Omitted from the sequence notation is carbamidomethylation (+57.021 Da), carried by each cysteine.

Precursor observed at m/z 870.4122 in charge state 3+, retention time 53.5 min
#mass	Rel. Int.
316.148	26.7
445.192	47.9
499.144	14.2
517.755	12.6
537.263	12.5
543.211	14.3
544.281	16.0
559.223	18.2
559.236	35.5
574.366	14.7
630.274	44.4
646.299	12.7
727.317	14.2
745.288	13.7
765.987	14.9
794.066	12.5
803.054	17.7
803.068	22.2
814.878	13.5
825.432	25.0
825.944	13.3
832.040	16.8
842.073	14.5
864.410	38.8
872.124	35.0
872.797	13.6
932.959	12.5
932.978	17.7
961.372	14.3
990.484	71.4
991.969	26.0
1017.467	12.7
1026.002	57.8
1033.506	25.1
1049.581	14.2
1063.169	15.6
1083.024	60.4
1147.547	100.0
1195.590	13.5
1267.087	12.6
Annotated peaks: 1033.506 [y9], 932.978 [y17 2+], 990.484 [y18 2+], 1026.002 [y19 2+], 1083.024 [y20 2+], 1147.547 [y21 2+], 316.148 [b3], 445.192 [b4], 559.236 [b5], 630.274 [b6], 961.372 [b9], 864.410 [precursor-H2O 3+]
Sequence: SDIENADESSSSILKPLIS[Phospho]PAAER
Confidence in the match: fairly confident, 90%
Modified residues: phosphorylation on S19; Calculated mass: 2608.2269 Da; Precursor mass error: -4.7 ppm; Explained intensity: 55%; Bond coverage: 7 of 23; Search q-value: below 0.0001; Taxon: Homo sapiens; Observed mass: 2608.215 Da; Order taken from the database: S1-I3, E8-S9, S10-K15, P16-R24

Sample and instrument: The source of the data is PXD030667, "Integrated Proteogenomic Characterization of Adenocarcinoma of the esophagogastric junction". The sample originates from Homo sapiens. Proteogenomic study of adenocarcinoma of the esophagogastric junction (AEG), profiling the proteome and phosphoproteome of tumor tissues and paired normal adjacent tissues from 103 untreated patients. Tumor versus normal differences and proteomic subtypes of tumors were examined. Proteins were subjected to digestion with trypsin. Instrument = autoflex.